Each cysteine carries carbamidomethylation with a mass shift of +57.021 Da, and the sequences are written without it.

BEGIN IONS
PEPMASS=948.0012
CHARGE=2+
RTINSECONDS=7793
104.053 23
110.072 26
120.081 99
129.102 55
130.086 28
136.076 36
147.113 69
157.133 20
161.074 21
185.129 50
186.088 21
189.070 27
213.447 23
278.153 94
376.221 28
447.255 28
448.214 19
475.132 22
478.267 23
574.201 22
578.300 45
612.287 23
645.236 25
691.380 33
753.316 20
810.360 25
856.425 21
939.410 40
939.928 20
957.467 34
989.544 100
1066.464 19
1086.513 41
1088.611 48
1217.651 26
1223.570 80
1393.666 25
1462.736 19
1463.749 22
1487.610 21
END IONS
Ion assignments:
104.05 imm. M
120.08 imm. F
129.10 y1-H2O+
130.09 y1-NH3+
147.11 y1+
157.13 a2+
185.13 b2+
578.30 y6+
691.38 y7+
989.54 y10+
1088.61 y11+
1217.65 y12+
Proposed peptide: IAFTGSTEVGQIIM[+15.9949]AAAAK
Probability correct: 90%
Mods: oxidation on M14
Formula: C83H139N21O27S
Calculated monoisotopic mass: 1893.9870 Da
Precursor error: +0.4 ppm
Explained intensity: 42%
Source protein: Aldehyde dehydrogenase (DPMN_143499, A0A9D4GH85)
Residues: 237-255
Residues whose order the peaks leave open: I1-A2, F3-T7, G10-I12, M14-A18

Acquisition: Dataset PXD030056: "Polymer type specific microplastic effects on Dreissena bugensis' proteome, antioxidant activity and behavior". Species sampled: Dreissena rostriformis bugensis. Sample conditions: material: digestive gland. The proteins were cleaved with trypsin. Spectra were acquired on Q Exactive HF-X.